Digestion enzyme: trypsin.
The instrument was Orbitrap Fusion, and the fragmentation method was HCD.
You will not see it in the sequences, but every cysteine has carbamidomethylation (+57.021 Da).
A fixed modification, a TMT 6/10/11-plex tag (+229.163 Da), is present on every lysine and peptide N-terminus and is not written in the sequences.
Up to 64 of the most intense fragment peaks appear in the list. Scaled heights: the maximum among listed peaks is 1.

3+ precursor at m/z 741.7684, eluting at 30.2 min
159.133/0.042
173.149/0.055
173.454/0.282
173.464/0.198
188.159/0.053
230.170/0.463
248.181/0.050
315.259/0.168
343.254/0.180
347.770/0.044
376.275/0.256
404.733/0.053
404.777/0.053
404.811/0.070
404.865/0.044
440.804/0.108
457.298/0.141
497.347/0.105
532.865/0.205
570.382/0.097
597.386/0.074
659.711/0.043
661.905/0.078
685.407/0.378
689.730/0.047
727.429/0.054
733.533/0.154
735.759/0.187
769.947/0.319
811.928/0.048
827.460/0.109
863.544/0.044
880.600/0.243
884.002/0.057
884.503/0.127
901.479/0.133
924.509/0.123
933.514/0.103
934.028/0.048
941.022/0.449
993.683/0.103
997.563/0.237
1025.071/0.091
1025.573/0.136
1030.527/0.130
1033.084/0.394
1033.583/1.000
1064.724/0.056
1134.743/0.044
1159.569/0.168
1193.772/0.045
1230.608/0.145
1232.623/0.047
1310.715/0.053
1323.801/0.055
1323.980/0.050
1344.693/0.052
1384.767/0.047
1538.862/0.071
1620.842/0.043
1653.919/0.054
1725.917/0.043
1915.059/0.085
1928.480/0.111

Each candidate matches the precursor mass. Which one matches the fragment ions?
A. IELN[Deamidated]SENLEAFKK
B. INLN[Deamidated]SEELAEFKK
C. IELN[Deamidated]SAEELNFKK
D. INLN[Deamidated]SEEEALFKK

Option D.

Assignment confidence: 99%
Explained peaks:
ion	m/z
intact tag	230.17
a1+	315.26
b1+	343.25
y1+	376.28
y3++	440.80
b2+	457.30
y4++	497.35
y5++	532.87
b3+	570.38
y6++	597.39
y7++	661.91
b4+	685.41
y2+	733.53
precursor-H2O+++	735.76
y9++	769.95
y10++	827.46
y3+	880.60
y11++	884.00
b6+	901.48
b12++	924.51
y12++	941.02
y4+	993.68
b7+	1030.53
y5+	1064.72
b8+	1159.57
y6+	1193.77
b9+	1230.61
y10+	1653.92